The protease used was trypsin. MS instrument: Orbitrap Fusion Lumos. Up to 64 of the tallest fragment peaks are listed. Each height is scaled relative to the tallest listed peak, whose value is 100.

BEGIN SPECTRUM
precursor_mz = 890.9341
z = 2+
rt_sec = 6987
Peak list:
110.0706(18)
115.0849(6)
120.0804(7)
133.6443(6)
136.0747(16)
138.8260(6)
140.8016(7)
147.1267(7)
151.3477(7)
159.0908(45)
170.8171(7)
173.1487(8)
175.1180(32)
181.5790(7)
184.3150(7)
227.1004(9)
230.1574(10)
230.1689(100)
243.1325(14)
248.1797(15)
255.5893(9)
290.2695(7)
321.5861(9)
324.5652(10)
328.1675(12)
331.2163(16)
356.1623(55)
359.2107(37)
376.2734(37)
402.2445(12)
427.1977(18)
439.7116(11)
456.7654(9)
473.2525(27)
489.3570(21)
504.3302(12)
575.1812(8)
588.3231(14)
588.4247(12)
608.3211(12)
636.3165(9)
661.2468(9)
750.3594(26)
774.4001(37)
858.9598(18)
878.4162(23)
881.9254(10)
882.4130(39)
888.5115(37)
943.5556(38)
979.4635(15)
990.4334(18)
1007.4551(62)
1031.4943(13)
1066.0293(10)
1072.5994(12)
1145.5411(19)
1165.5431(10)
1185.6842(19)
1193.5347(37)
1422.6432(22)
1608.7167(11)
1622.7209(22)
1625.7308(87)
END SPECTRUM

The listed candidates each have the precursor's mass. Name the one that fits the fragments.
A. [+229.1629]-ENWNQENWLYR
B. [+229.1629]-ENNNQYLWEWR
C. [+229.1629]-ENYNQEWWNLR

Choose C, [+229.1629]-ENYNQEWWNLR. b and y ions with a match: 4 for A, 4 for B and 14 for C.

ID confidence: firm
Annotation: 136.0747 -> Y immonium, 159.0908 -> W immonium, 175.1180 -> y1, 230.1689 -> cleaved tag, 331.2163 -> a1, 359.2107 -> b1, 402.2445 -> y3, 473.2525 -> b2, 588.3231 -> y4, 608.3211 -> a3, 636.3165 -> b3, 750.3594 -> b4, 774.4001 -> y5, 878.4162 -> b5, 881.9254 -> parent-H2O++, 882.4130 -> parent-NH3++, 979.4635 -> a6, 990.4334 -> b6-NH3, 1007.4551 -> b6, 1031.4943 -> y7, 1145.5411 -> y8, 1165.5431 -> a7, 1193.5347 -> b7, 1422.6432 -> y10